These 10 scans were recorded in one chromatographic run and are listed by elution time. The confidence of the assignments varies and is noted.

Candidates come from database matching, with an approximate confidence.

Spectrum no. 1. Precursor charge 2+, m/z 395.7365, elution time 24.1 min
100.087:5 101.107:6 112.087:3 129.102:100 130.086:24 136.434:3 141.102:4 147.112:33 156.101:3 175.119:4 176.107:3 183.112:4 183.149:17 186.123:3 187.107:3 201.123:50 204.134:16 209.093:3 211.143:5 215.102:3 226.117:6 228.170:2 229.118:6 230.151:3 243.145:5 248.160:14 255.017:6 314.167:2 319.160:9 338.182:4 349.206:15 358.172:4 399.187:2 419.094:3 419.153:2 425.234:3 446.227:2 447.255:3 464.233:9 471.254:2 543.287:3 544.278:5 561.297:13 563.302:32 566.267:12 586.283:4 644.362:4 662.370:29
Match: KVVDTTK 99%
Precursor error: -1.5 ppm | Cleavages seen: 6 of 6 | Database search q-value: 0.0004 | Order not fixed by the main ion series: none
Fragment assignments:
100.087 5 ?
101.107 6 a1
112.087 3 ?
129.102 100 y1-H2O
130.086 24 y1-NH3
136.434 3 ?
141.102 4 ?
147.112 33 y1
156.101 3 ?
175.119 4 ?
176.107 3 ?
183.112 4 ?
183.149 17 ?
186.123 3 ?
187.107 3 ?
201.123 50 ?
204.134 16 ?
209.093 3 ?
211.143 5 b2-NH3
215.102 3 ?
226.117 6 ?
228.170 2 b2
229.118 6 ?
230.151 3 y2-H2O
243.145 5 ?
248.160 14 y2
255.017 6 ?
314.167 2 b6-NH3^2+
319.160 9 ?
338.182 4 ?
349.206 15 y3
358.172 4 ?
399.187 2 ?
419.094 3 ?
419.153 2 ?
425.234 3 ?
446.227 2 y4-H2O
447.255 3 ?
464.233 9 y4
471.254 2 ?
543.287 3 ?
544.278 5 ?
561.297 13 ?
563.302 32 y5
566.267 12 ?
586.283 4 ?
644.362 4 b6
662.370 29 y6

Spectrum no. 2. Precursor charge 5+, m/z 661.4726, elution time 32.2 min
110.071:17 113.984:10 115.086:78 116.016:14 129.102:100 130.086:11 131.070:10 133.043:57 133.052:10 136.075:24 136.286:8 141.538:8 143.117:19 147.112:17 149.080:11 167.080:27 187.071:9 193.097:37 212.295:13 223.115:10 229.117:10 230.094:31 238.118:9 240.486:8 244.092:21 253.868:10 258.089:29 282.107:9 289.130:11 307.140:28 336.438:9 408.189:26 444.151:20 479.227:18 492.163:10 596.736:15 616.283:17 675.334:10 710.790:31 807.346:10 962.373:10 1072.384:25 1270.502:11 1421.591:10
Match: GYKGDGHSC(cam)TEIDPC(cam)ADGLNGGC(cam)HEHATC(cam)K 90%
Precursor error: +1.0 ppm | Cleavages seen: 9 of 29 | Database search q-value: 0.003 | Order not fixed by the main ion series: G1-C9, T10-E11, I12-D13, P14-L19, N20-E25
Fragment assignments:
110.071 17 H immonium
113.984 10 ?
115.086 78 ?
116.016 14 ?
129.102 100 y1-H2O
130.086 11 y1-NH3
131.070 10 ?
133.043 57 C(cam) immonium
133.052 10 ?
136.075 24 Y immonium
136.286 8 ?
141.538 8 ?
143.117 19 ?
147.112 17 y1
149.080 11 ?
167.080 27 ?
187.071 9 ?
193.097 37 a2
212.295 13 ?
223.115 10 ?
229.117 10 ?
230.094 31 ?
238.118 9 ?
240.486 8 ?
244.092 21 int(ADG)
253.868 10 ?
258.089 29 ?
282.107 9 ?
289.130 11 y2-H2O
307.140 28 y2
336.438 9 ?
408.189 26 y3
444.151 20 int(DPC(cam)A)
479.227 18 y4
492.163 10 ?
596.736 15 b11^2+
616.283 17 y5
675.334 10 ?
710.790 31 b13^2+
807.346 10 ?
962.373 10 b9
1072.384 25 ?
1270.502 11 y11
1421.591 10 ?

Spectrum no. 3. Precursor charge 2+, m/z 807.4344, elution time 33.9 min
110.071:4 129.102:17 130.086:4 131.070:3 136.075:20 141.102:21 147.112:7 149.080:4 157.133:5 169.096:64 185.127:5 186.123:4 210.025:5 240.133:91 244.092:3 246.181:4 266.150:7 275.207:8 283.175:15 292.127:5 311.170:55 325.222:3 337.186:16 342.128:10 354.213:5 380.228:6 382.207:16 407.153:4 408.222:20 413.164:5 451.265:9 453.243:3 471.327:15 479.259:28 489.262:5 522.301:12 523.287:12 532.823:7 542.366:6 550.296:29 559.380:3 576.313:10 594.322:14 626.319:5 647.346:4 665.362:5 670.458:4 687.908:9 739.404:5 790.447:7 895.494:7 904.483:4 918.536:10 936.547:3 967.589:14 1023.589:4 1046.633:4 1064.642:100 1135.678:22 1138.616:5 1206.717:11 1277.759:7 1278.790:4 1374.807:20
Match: LAYQDKGVLHNEVK 90%
Precursor error: -1.9 ppm | Cleavages seen: 9 of 13 | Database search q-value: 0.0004 | Order not fixed by the main ion series: L1-A2, Y3-Q4, G7-V8, N11-E12
Fragment assignments:
110.071 4 H immonium
129.102 17 y1-H2O
130.086 4 y1-NH3
131.070 3 ?
136.075 20 Y immonium
141.102 21 ?
147.112 7 y1
149.080 4 ?
157.133 5 a2
169.096 64 ?
185.127 5 b2
186.123 4 ?
210.025 5 ?
240.133 91 ?
244.092 3 ?
246.181 4 y2
266.150 7 ?
275.207 8 ?
283.175 15 ?
292.127 5 ?
311.170 55 ?
325.222 3 ?
337.186 16 ?
342.128 10 ?
354.213 5 ?
380.228 6 ?
382.207 16 ?
407.153 4 ?
408.222 20 ?
413.164 5 ?
451.265 9 ?
453.243 3 ?
471.327 15 ?
479.259 28 ?
489.262 5 y4
522.301 12 ?
523.287 12 ?
532.823 7 ?
542.366 6 ?
550.296 29 ?
559.380 3 ?
576.313 10 ?
594.322 14 ?
626.319 5 y5
647.346 4 ?
665.362 5 ?
670.458 4 ?
687.908 9 ?
739.404 5 y6
790.447 7 ?
895.494 7 y8
904.483 4 ?
918.536 10 ?
936.547 3 ?
967.589 14 ?
1023.589 4 y9
1046.633 4 ?
1064.642 100 ?
1135.678 22 ?
1138.616 5 y10
1206.717 11 ?
1277.759 7 ?
1278.790 4 ?
1374.807 20 ?

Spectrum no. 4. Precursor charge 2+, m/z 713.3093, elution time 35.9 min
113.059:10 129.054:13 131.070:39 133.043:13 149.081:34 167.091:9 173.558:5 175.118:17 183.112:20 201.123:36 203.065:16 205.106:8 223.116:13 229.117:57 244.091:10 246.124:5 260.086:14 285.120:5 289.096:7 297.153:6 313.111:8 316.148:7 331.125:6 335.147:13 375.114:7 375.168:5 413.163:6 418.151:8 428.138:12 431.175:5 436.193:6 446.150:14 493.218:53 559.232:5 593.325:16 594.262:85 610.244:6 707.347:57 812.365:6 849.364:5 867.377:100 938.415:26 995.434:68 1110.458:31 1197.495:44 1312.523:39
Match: IDSDGAC(cam)LTGTC(cam)R 99%
Precursor error: +1.1 ppm | Cleavages seen: 12 of 12 | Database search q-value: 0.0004 | Order not fixed by the main ion series: none
Fragment assignments:
113.059 10 ?
129.054 13 ?
131.070 39 ?
133.043 13 C(cam) immonium
149.081 34 ?
167.091 9 ?
173.558 5 ?
175.118 17 y1
183.112 20 ?
201.123 36 a2
203.065 16 int(DS)
205.106 8 ?
223.116 13 ?
229.117 57 b2
244.091 10 int(DGA)
246.124 5 ?
260.086 14 int(SDG)
285.120 5 ?
289.096 7 int(GAC(cam))
297.153 6 ?
313.111 8 ?
316.148 7 b3
331.125 6 int(SDGA)
335.147 13 y2
375.114 7 int(DSDG)
375.168 5 int(C(cam)LT)
413.163 6 b4-H2O
418.151 8 ?
428.138 12 ?
431.175 5 b4
436.193 6 y3
446.150 14 ?
493.218 53 y4
559.232 5 b6
593.325 16 ?
594.262 85 y5
610.244 6 ?
707.347 57 y6
812.365 6 ?
849.364 5 y7-H2O
867.377 100 y7
938.415 26 y8
995.434 68 y9
1110.458 31 y10
1197.495 44 y11
1312.523 39 y12

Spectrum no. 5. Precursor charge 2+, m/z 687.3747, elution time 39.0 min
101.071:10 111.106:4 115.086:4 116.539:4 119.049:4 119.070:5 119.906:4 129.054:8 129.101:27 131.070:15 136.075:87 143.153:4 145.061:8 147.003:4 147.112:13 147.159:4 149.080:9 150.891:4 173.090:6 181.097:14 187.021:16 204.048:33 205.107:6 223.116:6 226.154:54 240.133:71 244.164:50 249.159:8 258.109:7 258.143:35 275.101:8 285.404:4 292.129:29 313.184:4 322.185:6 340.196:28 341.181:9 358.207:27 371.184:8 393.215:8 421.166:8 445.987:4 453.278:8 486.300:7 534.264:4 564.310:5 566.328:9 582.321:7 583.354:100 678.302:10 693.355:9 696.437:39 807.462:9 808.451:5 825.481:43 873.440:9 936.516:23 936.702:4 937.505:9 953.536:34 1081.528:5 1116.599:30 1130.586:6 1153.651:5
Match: GSIYQELPKNPK 99%
Precursor error: -0.2 ppm | Cleavages seen: 10 of 11 | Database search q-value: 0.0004 | Order not fixed by the main ion series: G1-S2
Fragment assignments:
101.071 10 Q immonium
111.106 4 ?
115.086 4 ?
116.539 4 ?
119.049 4 ?
119.070 5 ?
119.906 4 ?
129.054 8 ?
129.101 27 y1-H2O
131.070 15 ?
136.075 87 Y immonium
143.153 4 ?
145.061 8 b2
147.003 4 ?
147.112 13 y1
147.159 4 ?
149.080 9 ?
150.891 4 ?
173.090 6 ?
181.097 14 ?
187.021 16 ?
204.048 33 ?
205.107 6 ?
223.116 6 ?
226.154 54 y2-H2O
240.133 71 b3-H2O
244.164 50 y2
249.159 8 ?
258.109 7 int(QE)
258.143 35 b3
275.101 8 ?
285.404 4 ?
292.129 29 int(YQ)
313.184 4 ?
322.185 6 ?
340.196 28 y3-H2O
341.181 9 y3-NH3
358.207 27 y3
371.184 8 ?
393.215 8 ?
421.166 8 ?
445.987 4 ?
453.278 8 int(LPKN)
486.300 7 y4
534.264 4 ?
564.310 5 ?
566.328 9 y5-NH3
582.321 7 ?
583.354 100 y5
678.302 10 b6
693.355 9 ?
696.437 39 y6
807.462 9 y7-H2O
808.451 5 y7-NH3
825.481 43 y7
873.440 9 ?
936.516 23 y8-NH3
936.702 4 ?
937.505 9 ?
953.536 34 y8
1081.528 5 ?
1116.599 30 y9
1130.586 6 b10
1153.651 5 ?

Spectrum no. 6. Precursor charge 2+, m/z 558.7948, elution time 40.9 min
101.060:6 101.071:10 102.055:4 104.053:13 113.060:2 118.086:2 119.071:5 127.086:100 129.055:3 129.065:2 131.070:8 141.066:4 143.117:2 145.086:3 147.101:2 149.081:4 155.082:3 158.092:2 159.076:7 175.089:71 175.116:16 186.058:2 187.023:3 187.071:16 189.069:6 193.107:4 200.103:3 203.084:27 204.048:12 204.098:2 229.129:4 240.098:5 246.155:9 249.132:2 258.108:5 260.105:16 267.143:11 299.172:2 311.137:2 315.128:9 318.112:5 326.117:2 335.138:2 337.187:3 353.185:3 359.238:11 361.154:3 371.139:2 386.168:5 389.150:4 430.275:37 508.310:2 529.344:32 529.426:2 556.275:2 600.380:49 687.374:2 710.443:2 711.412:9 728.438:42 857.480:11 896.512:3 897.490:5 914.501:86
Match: AMGEQAVALAR 99%
Precursor error: -0.6 ppm | Cleavages seen: 9 of 10 | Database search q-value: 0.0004 | Order not fixed by the main ion series: A1-M2
Fragment assignments:
101.060 6 ?
101.071 10 Q immonium
102.055 4 E immonium
104.053 13 M immonium
113.060 2 ?
118.086 2 ?
119.071 5 ?
127.086 100 ?
129.055 3 ?
129.065 2 ?
131.070 8 ?
141.066 4 ?
143.117 2 ?
145.086 3 ?
147.101 2 ?
149.081 4 ?
155.082 3 ?
158.092 2 y1-NH3
159.076 7 int(GE-CO)
175.089 71 a2
175.116 16 y1
186.058 2 ?
187.023 3 ?
187.071 16 int(GE)
189.069 6 int(MG)
193.107 4 ?
200.103 3 int(QA)
203.084 27 b2
204.048 12 ?
204.098 2 ?
229.129 4 y2-NH3
240.098 5 int(EQ-H2O)
246.155 9 y2
249.132 2 ?
258.108 5 int(EQ)
260.105 16 b3
267.143 11 ?
299.172 2 int(QAV)
311.137 2 ?
315.128 9 int(GEQ)
318.112 5 int(MGE)
326.117 2 ?
335.138 2 ?
337.187 3 ?
353.185 3 ?
359.238 11 y3
361.154 3 a4
371.139 2 b4-H2O
386.168 5 int(GEQA)
389.150 4 b4
430.275 37 y4
508.310 2 ?
529.344 32 y5
529.426 2 ?
556.275 2 ?
600.380 49 y6
687.374 2 ?
710.443 2 ?
711.412 9 y7-NH3
728.438 42 y7
857.480 11 y8
896.512 3 ?
897.490 5 ?
914.501 86 y9

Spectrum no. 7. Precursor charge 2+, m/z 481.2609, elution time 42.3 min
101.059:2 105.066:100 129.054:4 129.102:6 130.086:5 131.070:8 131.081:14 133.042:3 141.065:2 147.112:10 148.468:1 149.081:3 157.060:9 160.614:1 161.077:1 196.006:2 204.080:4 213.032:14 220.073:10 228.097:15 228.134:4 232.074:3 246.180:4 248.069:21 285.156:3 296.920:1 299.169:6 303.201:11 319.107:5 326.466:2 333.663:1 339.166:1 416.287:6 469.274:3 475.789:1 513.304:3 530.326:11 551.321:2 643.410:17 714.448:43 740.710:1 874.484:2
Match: SC(cam)ALNLGVK 99%
Precursor error: +1.0 ppm | Cleavages seen: 8 of 8 | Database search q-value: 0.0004 | Order not fixed by the main ion series: none
Fragment assignments:
101.059 2 ?
105.066 100 ?
129.054 4 ?
129.102 6 y1-H2O
130.086 5 y1-NH3
131.070 8 ?
131.081 14 ?
133.042 3 C(cam) immonium
141.065 2 ?
147.112 10 y1
148.468 1 ?
149.081 3 ?
157.060 9 ?
160.614 1 ?
161.077 1 ?
196.006 2 ?
204.080 4 int(C(cam)A-CO)
213.032 14 ?
220.073 10 a2
228.097 15 ?
228.134 4 int(LN)
232.074 3 int(C(cam)A)
246.180 4 y2
248.069 21 b2
285.156 3 int(NLG)
296.920 1 ?
299.169 6 int(ALN)
303.201 11 y3
319.107 5 b3
326.466 2 ?
333.663 1 ?
339.166 1 ?
416.287 6 y4
469.274 3 ?
475.789 1 ?
513.304 3 y5-NH3
530.326 11 y5
551.321 2 ?
643.410 17 y6
714.448 43 y7
740.710 1 ?
874.484 2 y8

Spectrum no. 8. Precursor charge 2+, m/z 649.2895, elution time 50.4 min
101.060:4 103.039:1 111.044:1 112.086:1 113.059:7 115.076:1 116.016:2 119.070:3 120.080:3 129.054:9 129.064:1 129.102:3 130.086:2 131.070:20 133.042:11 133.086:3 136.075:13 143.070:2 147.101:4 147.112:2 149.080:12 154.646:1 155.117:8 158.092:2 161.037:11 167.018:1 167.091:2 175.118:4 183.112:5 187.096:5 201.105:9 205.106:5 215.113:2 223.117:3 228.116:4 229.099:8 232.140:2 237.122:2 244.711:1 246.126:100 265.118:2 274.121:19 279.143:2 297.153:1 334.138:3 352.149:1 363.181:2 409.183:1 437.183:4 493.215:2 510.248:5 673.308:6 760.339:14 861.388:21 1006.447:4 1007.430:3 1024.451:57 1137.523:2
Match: C(cam)IYTSYFMGR 99%
Precursor error: +1.0 ppm | Cleavages seen: 8 of 9 | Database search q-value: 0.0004 | Order not fixed by the main ion series: C1-I2
Fragment assignments:
101.060 4 ?
103.039 1 ?
111.044 1 ?
112.086 1 R-NH3 immonium
113.059 7 ?
115.076 1 ?
116.016 2 ?
119.070 3 ?
120.080 3 F immonium
129.054 9 ?
129.064 1 ?
129.102 3 ?
130.086 2 ?
131.070 20 ?
133.042 11 a1
133.086 3 ?
136.075 13 Y immonium
143.070 2 ?
147.101 4 ?
147.112 2 ?
149.080 12 ?
154.646 1 ?
155.117 8 ?
158.092 2 y1-NH3
161.037 11 ?
167.018 1 ?
167.091 2 ?
175.118 4 y1
183.112 5 ?
187.096 5 ?
201.105 9 ?
205.106 5 ?
215.113 2 y2-NH3
223.117 3 ?
228.116 4 ?
229.099 8 ?
232.140 2 y2
237.122 2 int(YT-CO)
244.711 1 ?
246.126 100 a2
265.118 2 int(YT)
274.121 19 b2
279.143 2 ?
297.153 1 ?
334.138 3 int(YTS-H2O)
352.149 1 int(YTS)
363.181 2 y3
409.183 1 ?
437.183 4 b3
493.215 2 ?
510.248 5 y4
673.308 6 y5
760.339 14 y6
861.388 21 y7
1006.447 4 y8-H2O
1007.430 3 y8-NH3
1024.451 57 y8
1137.523 2 ?

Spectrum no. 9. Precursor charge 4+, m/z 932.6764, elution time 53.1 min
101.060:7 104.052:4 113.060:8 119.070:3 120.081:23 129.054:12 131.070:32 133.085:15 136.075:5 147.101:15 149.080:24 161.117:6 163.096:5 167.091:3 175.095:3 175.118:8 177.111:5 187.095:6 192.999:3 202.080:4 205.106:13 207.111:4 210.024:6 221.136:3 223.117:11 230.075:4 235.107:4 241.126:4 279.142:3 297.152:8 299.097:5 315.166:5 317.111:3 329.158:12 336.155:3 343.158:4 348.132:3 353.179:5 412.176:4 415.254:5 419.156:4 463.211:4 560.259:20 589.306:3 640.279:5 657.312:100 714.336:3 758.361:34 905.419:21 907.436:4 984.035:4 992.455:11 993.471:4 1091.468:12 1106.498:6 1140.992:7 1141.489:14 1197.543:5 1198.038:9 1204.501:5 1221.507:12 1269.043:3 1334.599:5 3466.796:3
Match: MSFSSNLNHYGM(ox)THVASVSDVLLDNSFTPPC(cam)QR 80% / M(ox)SFSSNLNHYGMTHVASVSDVLLDNSFTPPC(cam)QR 5%
The site of the modification is ambiguous.
Fragment assignments (top candidate):
101.060 7 ?
104.052 4 M immonium
113.060 8 ?
119.070 3 ?
120.081 23 F immonium
129.054 12 ?
131.070 32 ?
133.085 15 ?
136.075 5 Y immonium
147.101 15 ?
149.080 24 ?
161.117 6 ?
163.096 5 ?
167.091 3 ?
175.095 3 ?
175.118 8 y1
177.111 5 ?
187.095 6 ?
192.999 3 ?
202.080 4 int(SN)
205.106 13 ?
207.111 4 int(SF-CO)
210.024 6 ?
221.136 3 ?
223.117 11 ?
230.075 4 int(DN)
235.107 4 int(SF)
241.126 4 ?
279.142 3 ?
297.152 8 int(SNL-H2O)
299.097 5 ?
315.166 5 int(SNL)
317.111 3 ?
329.158 12 y5^2+
336.155 3 int(SFT)
343.158 4 int(LDN)
348.132 3 b3-H2O
353.179 5 ?
412.176 4 ?
415.254 5 ?
419.156 4 ?
463.211 4 y3
560.259 20 y4
589.306 3 ?
640.279 5 y5-NH3
657.312 100 y5
714.336 3 ?
758.361 34 y6
905.419 21 y7
907.436 4 ?
984.035 4 ?
992.455 11 y8
993.471 4 ?
1091.468 12 b20^2+
1106.498 6 y9
1140.992 7 b21^2+
1141.489 14 b21^2+ M+1
1197.543 5 b22^2+
1198.038 9 b22^2+ M+1
1204.501 5 y10-NH3
1221.507 12 y10
1269.043 3 ?
1334.599 5 y11
3466.796 3 ?

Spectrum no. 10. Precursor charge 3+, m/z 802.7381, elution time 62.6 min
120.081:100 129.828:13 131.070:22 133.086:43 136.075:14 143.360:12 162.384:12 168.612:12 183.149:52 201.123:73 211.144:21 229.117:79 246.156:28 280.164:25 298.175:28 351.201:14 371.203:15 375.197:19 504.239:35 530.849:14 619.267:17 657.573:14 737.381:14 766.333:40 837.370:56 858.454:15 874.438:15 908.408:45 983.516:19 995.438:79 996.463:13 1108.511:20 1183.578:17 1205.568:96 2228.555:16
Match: DLVGPGPFTVFAPLSAAFDEEAR 99%
Precursor error: +0.9 ppm | Cleavages seen: 11 of 22 | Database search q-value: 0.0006 | Order not fixed by the main ion series: D1-L2, V3-V10, F11-A12, P13-L14, A22-R23
Fragment assignments:
120.081 100 F immonium
129.828 13 ?
131.070 22 ?
133.086 43 ?
136.075 14 ?
143.360 12 ?
162.384 12 ?
168.612 12 ?
183.149 52 int(PL-CO)
201.123 73 a2
211.144 21 int(PL)
229.117 79 b2
246.156 28 y2
280.164 25 int(PLS-H2O)
298.175 28 int(PLS)
351.201 14 ?
371.203 15 ?
375.197 19 y3
504.239 35 y4
530.849 14 ?
619.267 17 y5
657.573 14 ?
737.381 14 ?
766.333 40 y6
837.370 56 y7
858.454 15 ?
874.438 15 ?
908.408 45 y8
983.516 19 b10
995.438 79 y9
996.463 13 ?
1108.511 20 ?
1183.578 17 ?
1205.568 96 y11
2228.555 16 ?

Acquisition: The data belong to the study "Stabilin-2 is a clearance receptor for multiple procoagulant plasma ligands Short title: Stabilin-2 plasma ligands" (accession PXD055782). The sample derives from Homo sapiens. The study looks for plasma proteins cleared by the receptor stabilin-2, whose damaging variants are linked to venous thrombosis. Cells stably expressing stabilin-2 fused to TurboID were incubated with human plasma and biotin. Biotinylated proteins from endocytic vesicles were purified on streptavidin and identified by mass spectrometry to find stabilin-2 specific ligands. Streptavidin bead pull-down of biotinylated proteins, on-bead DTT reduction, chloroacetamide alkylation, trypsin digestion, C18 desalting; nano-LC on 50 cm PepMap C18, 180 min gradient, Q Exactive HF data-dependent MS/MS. Sample conditions: material: cultured cells incubated with human plasma; treatment: human plasma and biotin (TurboID proximity labeling); extract: streptavidin pull-down of biotinylated proteins. The protease here was trypsin. MS/MS fragmentation: HCD.